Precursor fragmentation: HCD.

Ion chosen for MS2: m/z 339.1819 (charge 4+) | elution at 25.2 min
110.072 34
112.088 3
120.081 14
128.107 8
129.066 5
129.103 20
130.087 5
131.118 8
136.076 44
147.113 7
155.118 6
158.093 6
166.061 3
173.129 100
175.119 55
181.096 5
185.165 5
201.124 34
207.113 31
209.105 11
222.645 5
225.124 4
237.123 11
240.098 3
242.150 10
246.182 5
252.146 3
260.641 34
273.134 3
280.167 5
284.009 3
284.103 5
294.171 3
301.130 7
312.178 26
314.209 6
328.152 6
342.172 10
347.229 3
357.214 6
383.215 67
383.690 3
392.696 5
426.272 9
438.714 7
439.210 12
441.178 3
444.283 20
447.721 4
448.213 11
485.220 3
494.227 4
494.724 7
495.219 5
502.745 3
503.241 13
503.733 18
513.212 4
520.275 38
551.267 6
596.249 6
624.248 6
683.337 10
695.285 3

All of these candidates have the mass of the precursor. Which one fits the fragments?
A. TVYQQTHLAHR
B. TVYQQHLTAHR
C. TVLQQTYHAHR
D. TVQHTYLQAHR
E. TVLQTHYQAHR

Candidate C.

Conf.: very high
Peak assignments: 173.129: a2, 383.215: y3, 175.119: y1, 136.076: immonium Y, 520.275: y4, 110.072: immonium H, 260.641: y4++, 201.124: b2, 312.178: y2, 209.105: internal HA, 448.213: y7-NH3++, 683.337: y5, 242.150: internal LQ, 342.172: y5++, 301.130: internal YH, 158.093: y1-NH3, 314.209: b3, 392.696: y6++, 447.721: y7-H2O++, 273.134: internal YH-CO, 112.088: immonium R-NH3, 383.690: y6-H2O++